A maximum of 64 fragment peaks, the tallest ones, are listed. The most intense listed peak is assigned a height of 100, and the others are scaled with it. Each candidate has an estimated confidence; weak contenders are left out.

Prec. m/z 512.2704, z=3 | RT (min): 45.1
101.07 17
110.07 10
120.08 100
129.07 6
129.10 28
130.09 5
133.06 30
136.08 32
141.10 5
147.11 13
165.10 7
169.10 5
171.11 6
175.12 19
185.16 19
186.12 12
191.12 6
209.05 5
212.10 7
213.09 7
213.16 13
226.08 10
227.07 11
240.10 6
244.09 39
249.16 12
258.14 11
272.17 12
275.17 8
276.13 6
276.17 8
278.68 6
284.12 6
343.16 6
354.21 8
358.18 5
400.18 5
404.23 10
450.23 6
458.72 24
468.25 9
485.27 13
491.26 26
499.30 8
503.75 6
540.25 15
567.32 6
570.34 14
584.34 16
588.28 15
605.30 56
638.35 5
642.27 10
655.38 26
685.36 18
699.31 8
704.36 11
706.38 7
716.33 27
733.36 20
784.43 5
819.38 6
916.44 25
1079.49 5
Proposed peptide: (cam)-IDKAVAFQNSQTR 65% or IDK(cam)AVAFQNSQTR 20%
Protein: Cytochrome b-c1 complex subunit 2, mitochondrial (Uqcrc2, Q9DB77)
Peak annotations (best match): {"101.07": "Q immonium", "120.08": "F immonium", "171.11": "b(1)+", "175.12": "y(1)+", "258.14": "a(2)+", "276.13": "internal FQ", "276.17": "y(2)+", "358.18": "y(6)-H2O++", "404.23": "y(3)+", "468.25": "b(4)-NH3+", "485.27": "b(4)+", "491.26": "y(4)+", "567.32": "b(5)-NH3+", "584.34": "b(5)+", "588.28": "y(5)-NH3+", "605.30": "y(5)+", "638.35": "b(6)-NH3+", "655.38": "b(6)+", "716.33": "y(6)-NH3+", "733.36": "y(6)+", "784.43": "b(7)-H2O+"}

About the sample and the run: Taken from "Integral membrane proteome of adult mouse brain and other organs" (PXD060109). The sample under study is from Mus musculus. Sample details: genotype: wild type; material: skeletal muscle; extract: integral membrane fraction (carbonate-extracted); time: adult. The proteins underwent trypsin digestion.